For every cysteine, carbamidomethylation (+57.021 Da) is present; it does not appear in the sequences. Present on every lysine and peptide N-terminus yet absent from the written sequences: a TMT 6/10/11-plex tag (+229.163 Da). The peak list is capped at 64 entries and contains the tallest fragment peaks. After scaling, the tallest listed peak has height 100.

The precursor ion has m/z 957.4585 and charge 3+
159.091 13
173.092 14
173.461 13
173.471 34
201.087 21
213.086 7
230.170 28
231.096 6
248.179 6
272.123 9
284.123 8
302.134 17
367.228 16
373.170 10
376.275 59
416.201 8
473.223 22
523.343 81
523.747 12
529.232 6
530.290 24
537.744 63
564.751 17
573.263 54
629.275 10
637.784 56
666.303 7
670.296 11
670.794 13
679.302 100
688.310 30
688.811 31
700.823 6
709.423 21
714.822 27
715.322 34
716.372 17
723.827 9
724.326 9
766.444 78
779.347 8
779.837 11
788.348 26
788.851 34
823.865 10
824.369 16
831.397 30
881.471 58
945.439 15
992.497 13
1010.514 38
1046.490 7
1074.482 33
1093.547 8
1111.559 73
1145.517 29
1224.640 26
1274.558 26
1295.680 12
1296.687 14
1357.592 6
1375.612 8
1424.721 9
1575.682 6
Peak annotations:
  376.275 y1
  523.343 y2
  709.423 y3
  766.444 y4
  881.471 y5
  1010.514 y6
  1111.559 y7
  1224.640 y8
  1295.680 y9
  1424.721 y10
  367.228 b1
  530.290 b2
  716.372 b3
  831.397 b4
  416.201 b4(2+)
  945.439 b5
  473.223 b5(2+)
  1074.482 b6
  537.744 b6(2+)
  1145.517 b7
  573.263 b7(2+)
  1274.558 b8
  637.784 b8(2+)
  1375.612 b9
  688.310 b9(2+)
  723.827 b10(2+)
  1575.682 b11
  788.348 b11(2+)
  823.865 b12(2+)
  992.497 y6-H2O
  1093.547 y7-H2O
  529.232 b6-NH3(2+)
  564.751 b7-NH3(2+)
  629.275 b8-NH3(2+)
  1357.592 b9-H2O
  679.302 b9-H2O(2+)
  714.822 b10-H2O(2+)
  779.347 b11-H2O(2+)
  779.837 b11-NH3(2+)
  1046.490 a6
  173.092 int(TA)
  201.087 int(EA)
  213.086 int(ET-H2O)
  231.096 int(ET)
  272.123 int(AEA)
  284.123 int(AET-H2O)
  302.134 int(AET)
  373.170 int(AETA)
  159.091 Imm-W
  230.170 cleaved tag
  688.811 b9(2+)+i
  715.322 b10-H2O(2+)+i
  724.326 b10(2+)+i
  788.851 b11(2+)+i
  824.369 b12(2+)+i
  1296.687 y9+i
Peptide: HYWDNEAETAEAITEDGWFK, very strong, 99%
Formula: C125[13C]8H186N28[15N]2O41
Monoisotopic mass: 2869.3601 Da
Precursor error: -2.2 ppm
Intensity explained: 93%
Bond coverage: 19 of 19
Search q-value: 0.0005
From protein: AMP-dependent synthetase/ligase domain-containing protein (CTHT_0030170, G0S3P9)
Neutral mass: 2869.354 Da
Residues whose order the peaks leave open: none

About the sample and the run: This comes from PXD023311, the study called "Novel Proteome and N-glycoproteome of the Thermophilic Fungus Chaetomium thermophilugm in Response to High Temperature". Taxonomy: Thermochaetoides thermophila. Conditions of this sample: strain: CGMCC 3.17990; material: mycelium; medium: CCM medium; time: 3 days growth; temperature: 30, 50 and 55 °C mixed in one TMT set; fraction: 5. The protease used was trypsin. Mass spectrometer: Q Exactive Plus. Fragmentation method: HCD.